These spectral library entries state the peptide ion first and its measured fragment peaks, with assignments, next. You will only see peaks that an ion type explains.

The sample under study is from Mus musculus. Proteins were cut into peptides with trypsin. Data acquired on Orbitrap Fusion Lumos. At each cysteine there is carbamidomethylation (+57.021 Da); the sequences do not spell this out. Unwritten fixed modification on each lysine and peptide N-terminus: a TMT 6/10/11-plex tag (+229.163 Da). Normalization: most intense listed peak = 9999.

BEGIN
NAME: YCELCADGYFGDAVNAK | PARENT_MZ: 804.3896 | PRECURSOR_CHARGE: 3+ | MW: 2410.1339
m/z | INTENSITY | assignment
:--- | :--- | :---
120.081 | 6249 | immonium F
133.043 | 2176 | immonium C(cam)
136.076 | 9999 | immonium Y
187.072 | 712 | AD internal
205.098 | 681 | FG internal
230.171 | 8080 | cleaved tag
232.076 | 595 | CA internal
244.093 | 1369 | ADG internal
320.125 | 2250 | FGD internal
347.103 | 1207 | CAD internal
365.240 | 614 | a1
376.277 | 6757 | y1
393.234 | 1744 | b1
447.314 | 4253 | y2
544.330 | 1047 | y3-NH3
553.265 | 2247 | b2
561.357 | 8451 | y3
654.313 | 1764 | a3
660.426 | 3071 | y4
682.308 | 8149 | b3
731.463 | 1793 | y5
767.397 | 1120 | a4
795.392 | 6518 | b4
846.489 | 664 | y6
903.511 | 1898 | y7
927.428 | 1376 | a5
955.422 | 3364 | b5
1026.460 | 859 | b6
1050.579 | 720 | y8
1141.486 | 2946 | b7
1198.508 | 4602 | b8
1333.576 | 866 | a9
1334.579 | 1120 | a9 13C
1361.573 | 676 | b9
1362.573 | 777 | b9 13C
END
P(correct): 0.99

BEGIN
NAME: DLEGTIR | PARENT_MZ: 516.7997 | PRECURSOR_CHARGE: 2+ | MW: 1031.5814
m/z | INTENSITY | assignment
:--- | :--- | :---
158.093 | 2031 | y1-NH3
175.119 | 9999 | y1
187.145 | 683 | TI-CO internal
215.140 | 561 | TI internal
230.171 | 5341 | cleaved tag
271.177 | 1560 | y2-NH3
288.203 | 620 | y2
345.198 | 3138 | b1
429.245 | 530 | y4-NH3
430.287 | 721 | a2
446.273 | 2852 | y4
458.282 | 2073 | b2
507.793 | 714 | parent-H2O 2+
559.330 | 710 | a3
575.315 | 781 | y5
587.324 | 2989 | b3
644.346 | 3604 | b4
688.399 | 4219 | y6
717.398 | 2595 | a5
727.383 | 2170 | b5-H2O
745.393 | 3998 | b5
END
P(correct): 0.99

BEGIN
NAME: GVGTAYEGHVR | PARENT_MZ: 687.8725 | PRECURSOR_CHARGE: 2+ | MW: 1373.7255
m/z | INTENSITY | assignment
:--- | :--- | :---
158.093 | 726 | y1-NH3
175.119 | 6196 | y1
230.170 | 9999 | cleaved tag
287.192 | 662 | b1
443.281 | 498 | b3
468.269 | 1042 | y4
544.326 | 929 | b4
579.305 | 1332 | y5-H2O
679.356 | 573 | parent-NH3 2+
964.493 | 1761 | b8
END
P(correct): 0.99

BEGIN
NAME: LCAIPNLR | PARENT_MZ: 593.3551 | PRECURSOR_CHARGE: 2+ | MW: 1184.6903
m/z | INTENSITY | assignment
:--- | :--- | :---
133.043 | 347 | immonium C(cam)
158.093 | 1274 | y1-NH3
175.119 | 5722 | y1
184.108 | 408 | PN-CO internal
212.103 | 2929 | PN internal
228.135 | 367 | NL internal
230.171 | 9999 | cleaved tag
232.076 | 903 | CA internal
271.177 | 1083 | y2-NH3
288.204 | 784 | y2
315.260 | 1869 | a1
325.188 | 1618 | IPN internal
343.255 | 2406 | b1
345.160 | 1037 | CAI internal
385.220 | 825 | y3-NH3
475.291 | 627 | a2
482.273 | 4121 | y4-NH3
499.300 | 3127 | y4
503.286 | 3667 | b2
546.328 | 2571 | a3
574.323 | 8695 | b3
612.384 | 672 | y5
659.412 | 1846 | a4
683.421 | 1239 | y6
687.407 | 6113 | b4
843.452 | 3044 | y7
898.503 | 1449 | b6
END
P(correct): 0.99

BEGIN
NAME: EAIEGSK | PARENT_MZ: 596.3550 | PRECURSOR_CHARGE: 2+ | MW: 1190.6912
m/z | INTENSITY | assignment
:--- | :--- | :---
230.171 | 9999 | cleaved tag
331.219 | 942 | a1
359.214 | 1977 | b1
376.277 | 3602 | y1
402.256 | 515 | a2
430.251 | 2362 | b2
463.309 | 542 | y2
515.340 | 418 | a3
520.330 | 1630 | y3
543.335 | 1281 | b3
587.349 | 711 | parent-H2O 2+
631.362 | 240 | y4-H2O
644.383 | 210 | a4
649.373 | 1277 | y4
672.378 | 1071 | b4
729.399 | 566 | b5
762.457 | 854 | y5
788.437 | 794 | a6
798.420 | 214 | b6-H2O
816.431 | 1365 | b6
833.494 | 1248 | y6
END
P(correct): 0.99